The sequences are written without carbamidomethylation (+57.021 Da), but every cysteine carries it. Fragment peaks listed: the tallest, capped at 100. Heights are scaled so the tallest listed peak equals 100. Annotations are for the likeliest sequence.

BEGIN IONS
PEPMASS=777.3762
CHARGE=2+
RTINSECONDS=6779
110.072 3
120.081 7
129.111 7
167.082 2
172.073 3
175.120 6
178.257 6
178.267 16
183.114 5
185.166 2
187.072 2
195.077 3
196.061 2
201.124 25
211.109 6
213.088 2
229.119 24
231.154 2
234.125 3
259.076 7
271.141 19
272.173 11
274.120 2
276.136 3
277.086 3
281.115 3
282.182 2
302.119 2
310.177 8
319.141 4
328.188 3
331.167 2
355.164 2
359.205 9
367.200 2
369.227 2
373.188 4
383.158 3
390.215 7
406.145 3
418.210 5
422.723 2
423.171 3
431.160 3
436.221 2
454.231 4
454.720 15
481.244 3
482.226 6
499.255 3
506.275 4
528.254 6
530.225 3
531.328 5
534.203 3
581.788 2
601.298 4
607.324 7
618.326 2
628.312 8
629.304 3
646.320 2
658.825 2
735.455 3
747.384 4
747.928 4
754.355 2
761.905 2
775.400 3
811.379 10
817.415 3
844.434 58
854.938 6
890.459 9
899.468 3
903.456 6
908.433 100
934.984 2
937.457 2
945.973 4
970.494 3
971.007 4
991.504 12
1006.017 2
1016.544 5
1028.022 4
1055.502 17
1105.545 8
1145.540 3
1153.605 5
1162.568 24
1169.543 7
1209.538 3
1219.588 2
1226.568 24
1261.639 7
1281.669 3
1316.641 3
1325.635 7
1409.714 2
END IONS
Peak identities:
imm F	120.081
internal GN	172.073
y(1)	175.120
a(2)	201.124
b(2)-H2O	211.109
b(2)	229.119
internal VGN	271.141
y(2)	272.173
internal PGM[Oxidation]	302.119
b(3)-H2O	310.177
internal GNF	319.141
b(3)	328.188
y(3)	359.205
b(4)-H2O	367.200
internal VGNF	418.210
y(8)-CH4SO(2+)	422.723
y(8)(2+)	454.720
b(5)-H2O	481.244
b(5)-NH3	482.226
b(5)	499.255
y(4)	506.275
y(9)(2+)	528.254
y(5)	607.324
a(6)	618.326
b(6)-H2O	628.312
b(6)	646.320
y(7)-CH4SO	747.384
y(6)	754.355
y(7)	811.379
y(8)-CH4SO	844.434
y(8)	908.433
y(9)-CH4SO	991.504
y(9)	1055.502
y(10)-CH4SO	1105.545
y(11)-CH4SO	1162.568
y(10)	1169.543
y(11)-NH3	1209.538
y(11)	1226.568
y(12)-CH4SO	1261.639
y(12)	1325.635
Proposed peptide: EVVGNFPGM[Oxidation]TFSPR
Estimated probability: 99%
Modified residues: oxidation on M9 | Molecular formula: C69H104N18O21S | Theoretical neutral mass: 1552.7344 Da | Mass error: +2.2 ppm | Share of listed intensity explained: 69% | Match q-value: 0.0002 | Measured neutral mass: 1552.738 Da | Stretches of unproven order: E1-V2

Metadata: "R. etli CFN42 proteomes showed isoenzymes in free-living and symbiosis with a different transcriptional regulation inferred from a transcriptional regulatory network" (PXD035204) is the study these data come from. Organism of origin: Rhizobium etli CFN 42. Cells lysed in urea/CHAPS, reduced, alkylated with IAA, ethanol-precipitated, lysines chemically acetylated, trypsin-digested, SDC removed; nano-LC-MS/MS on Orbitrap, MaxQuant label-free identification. Digest: trypsin. Instrument = LTQ; fragmentation = HCD.